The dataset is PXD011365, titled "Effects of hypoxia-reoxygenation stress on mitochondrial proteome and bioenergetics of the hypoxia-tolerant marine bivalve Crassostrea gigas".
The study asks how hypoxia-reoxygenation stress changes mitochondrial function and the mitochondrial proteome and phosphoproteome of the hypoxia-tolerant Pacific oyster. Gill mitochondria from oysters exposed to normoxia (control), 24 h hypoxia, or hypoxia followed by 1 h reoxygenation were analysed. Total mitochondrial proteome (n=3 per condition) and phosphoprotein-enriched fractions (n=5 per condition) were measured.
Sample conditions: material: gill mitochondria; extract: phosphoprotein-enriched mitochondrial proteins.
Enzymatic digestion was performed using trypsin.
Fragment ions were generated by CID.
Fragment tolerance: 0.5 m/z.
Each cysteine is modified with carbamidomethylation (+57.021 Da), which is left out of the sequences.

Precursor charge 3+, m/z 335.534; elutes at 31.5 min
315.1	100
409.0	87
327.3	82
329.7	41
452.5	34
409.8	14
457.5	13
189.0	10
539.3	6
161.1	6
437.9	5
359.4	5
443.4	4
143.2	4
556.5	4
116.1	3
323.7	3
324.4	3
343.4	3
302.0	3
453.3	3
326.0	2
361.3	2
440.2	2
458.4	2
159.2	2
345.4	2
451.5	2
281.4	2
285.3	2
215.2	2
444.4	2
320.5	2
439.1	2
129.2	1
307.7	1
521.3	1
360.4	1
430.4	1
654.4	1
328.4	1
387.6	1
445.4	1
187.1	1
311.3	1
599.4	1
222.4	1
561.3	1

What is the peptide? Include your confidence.
TSVRPGFIK
Probability: 90%

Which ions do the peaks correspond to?
359.4 = y6++, 409.0 = y7++, 452.5 = y8++, 302.0 = y8+++, 189.0 = b2, 161.1 = a2, 329.7 = parent-H2O+++

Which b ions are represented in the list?
b2.

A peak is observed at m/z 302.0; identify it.
The annotation at m/z 302.0 is y8+++, which stands for the last 8 residues (SVRPGFIK), charge 3+.

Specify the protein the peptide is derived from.
HSac2 domain-containing protein (CGI_10014127, K1PH90), residues 70 to 78.